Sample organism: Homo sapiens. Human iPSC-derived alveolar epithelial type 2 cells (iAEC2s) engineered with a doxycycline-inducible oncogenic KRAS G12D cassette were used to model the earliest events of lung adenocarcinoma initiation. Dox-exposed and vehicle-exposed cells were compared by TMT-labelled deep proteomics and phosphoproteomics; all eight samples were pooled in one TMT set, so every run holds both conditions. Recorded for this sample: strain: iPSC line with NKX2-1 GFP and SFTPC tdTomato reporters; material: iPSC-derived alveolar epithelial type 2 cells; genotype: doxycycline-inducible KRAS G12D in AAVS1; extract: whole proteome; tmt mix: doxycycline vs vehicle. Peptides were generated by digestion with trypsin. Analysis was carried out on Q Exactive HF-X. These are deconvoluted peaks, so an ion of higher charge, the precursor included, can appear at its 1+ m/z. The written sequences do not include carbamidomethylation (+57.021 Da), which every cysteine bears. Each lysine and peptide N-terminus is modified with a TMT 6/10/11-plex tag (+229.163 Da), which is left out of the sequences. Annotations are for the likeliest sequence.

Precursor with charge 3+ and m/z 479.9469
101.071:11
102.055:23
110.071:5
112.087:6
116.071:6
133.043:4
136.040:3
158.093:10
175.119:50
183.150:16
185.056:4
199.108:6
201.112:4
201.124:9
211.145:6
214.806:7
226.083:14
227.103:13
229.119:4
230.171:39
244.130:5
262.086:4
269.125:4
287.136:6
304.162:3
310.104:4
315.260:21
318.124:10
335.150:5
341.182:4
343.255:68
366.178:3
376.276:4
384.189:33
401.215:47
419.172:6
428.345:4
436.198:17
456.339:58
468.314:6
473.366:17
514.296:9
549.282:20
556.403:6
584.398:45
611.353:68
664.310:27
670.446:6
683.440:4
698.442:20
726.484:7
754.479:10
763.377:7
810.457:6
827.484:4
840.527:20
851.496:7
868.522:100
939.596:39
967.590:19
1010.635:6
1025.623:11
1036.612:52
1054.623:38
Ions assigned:
* 175.119 = y1 +R
* 304.162 = y2 +E
* 401.215 = y3 +P
* 201.112 = y3++
* 514.296 = y4 +L
* 611.353 = y5 +P
* 343.255 = b1 +I
* 456.339 = b2 +L
* 584.398 = b3 +Q
* 698.442 = b4 +N
* 827.484 = b5 +E
* 158.093 = y1-NH3
* 287.136 = y2-NH3
* 384.189 = y3-NH3
* 810.457 = b5-NH3
* 315.260 = a1
* 428.345 = a2
* 556.403 = a3
* 670.446 = a4
* 183.150 = int. PL-CO
* 199.108 = int. EP-CO
* 211.145 = int. PL
* 227.103 = int. EP
* 101.071 = immonium Q
* 102.055 = immonium E
* 112.087 = immonium R-NH3
* 230.171 = whole tag
Match: ILQNEPLPER
Match confidence: 0.99
PTMs: only the fixed ones
Intensity explained: 53%
Protein's organism: Homo sapiens
Neutral mass: 1436.819 Da
Residues whose order the peaks leave open: none